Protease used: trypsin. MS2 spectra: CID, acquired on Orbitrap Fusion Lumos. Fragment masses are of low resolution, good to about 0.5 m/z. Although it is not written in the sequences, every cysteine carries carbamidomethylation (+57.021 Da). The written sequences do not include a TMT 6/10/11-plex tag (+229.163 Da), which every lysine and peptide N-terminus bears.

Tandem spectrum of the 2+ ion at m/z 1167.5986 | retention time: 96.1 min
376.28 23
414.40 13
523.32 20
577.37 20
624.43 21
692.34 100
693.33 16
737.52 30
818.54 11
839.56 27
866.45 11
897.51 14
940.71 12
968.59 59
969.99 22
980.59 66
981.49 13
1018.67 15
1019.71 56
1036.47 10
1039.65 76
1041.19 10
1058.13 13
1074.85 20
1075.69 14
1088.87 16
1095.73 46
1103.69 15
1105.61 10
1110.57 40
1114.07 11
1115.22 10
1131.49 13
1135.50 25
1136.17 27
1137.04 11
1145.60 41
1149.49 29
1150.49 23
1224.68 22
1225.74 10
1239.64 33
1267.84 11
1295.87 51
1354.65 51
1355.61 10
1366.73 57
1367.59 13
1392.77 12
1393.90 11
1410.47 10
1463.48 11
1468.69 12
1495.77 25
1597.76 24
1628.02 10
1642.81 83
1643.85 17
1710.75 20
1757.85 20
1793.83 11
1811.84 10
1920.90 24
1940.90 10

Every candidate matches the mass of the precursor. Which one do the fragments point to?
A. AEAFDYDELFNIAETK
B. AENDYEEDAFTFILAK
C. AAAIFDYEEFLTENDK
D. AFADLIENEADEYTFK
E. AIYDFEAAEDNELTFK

Candidate E, AIYDFEAAEDNELTFK. Match counts for b and y ions: 2 for A, 2 for B, 7 for C, 7 for D and 27 for E.

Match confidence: 99%
Ions assigned: b4 = 692.34, y12 = 1642.81, b7 = 1039.65, y6 = 980.59, b6 = 968.59, y10 = 1366.73, b10 = 1354.65, y9 = 1295.87, y7 = 1095.73, b8 = 1110.57, b9 = 1239.64, y4 = 737.52, b5 = 839.56, y11 = 1495.77, y14 = 1920.90, b12 = 1597.76, y1 = 376.28, y8 = 1224.68, y3 = 624.43, b13 = 1710.75, y13 = 1757.85, b3 = 577.37, y2 = 523.32, y12 13C = 1643.85, b4 13C = 693.33, b2 = 414.40, y6 13C = 981.49, y10 13C = 1367.59, b11 = 1468.69, y5 = 866.45, b14-H2O = 1793.83, b10 13C = 1355.61, y8 13C = 1225.74, b15-H2O = 1940.90, b14 = 1811.84